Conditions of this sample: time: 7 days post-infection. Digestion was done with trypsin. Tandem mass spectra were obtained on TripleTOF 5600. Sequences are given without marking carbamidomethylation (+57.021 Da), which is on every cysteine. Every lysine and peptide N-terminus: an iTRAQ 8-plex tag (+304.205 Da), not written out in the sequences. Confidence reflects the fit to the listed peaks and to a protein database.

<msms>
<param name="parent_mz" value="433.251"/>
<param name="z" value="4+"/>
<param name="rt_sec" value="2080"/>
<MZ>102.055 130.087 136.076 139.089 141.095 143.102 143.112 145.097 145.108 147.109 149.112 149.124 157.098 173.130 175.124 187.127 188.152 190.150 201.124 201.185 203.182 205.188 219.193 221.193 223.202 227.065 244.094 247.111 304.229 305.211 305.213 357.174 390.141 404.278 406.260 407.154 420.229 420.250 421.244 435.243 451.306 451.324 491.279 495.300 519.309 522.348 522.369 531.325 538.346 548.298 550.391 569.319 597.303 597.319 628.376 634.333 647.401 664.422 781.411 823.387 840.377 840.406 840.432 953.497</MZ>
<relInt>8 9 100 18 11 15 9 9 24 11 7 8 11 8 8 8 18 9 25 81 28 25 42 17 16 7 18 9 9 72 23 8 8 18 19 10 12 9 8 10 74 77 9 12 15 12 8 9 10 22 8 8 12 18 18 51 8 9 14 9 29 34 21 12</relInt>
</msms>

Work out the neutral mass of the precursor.
1728.975 Da, the result of (m/z minus 1.00728) times 4.

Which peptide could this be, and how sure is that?
EYQDLLNVK (0.99)

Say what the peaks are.
451.324 y1+
550.391 y2+
664.422 y3+
597.319 b2+
840.406 b4+
953.497 b5+
647.401 y3-NH3+
823.387 b4-NH3+
406.260 a1+
569.319 a2+
102.055 E immonium
136.076 Y immonium
305.213 tag ion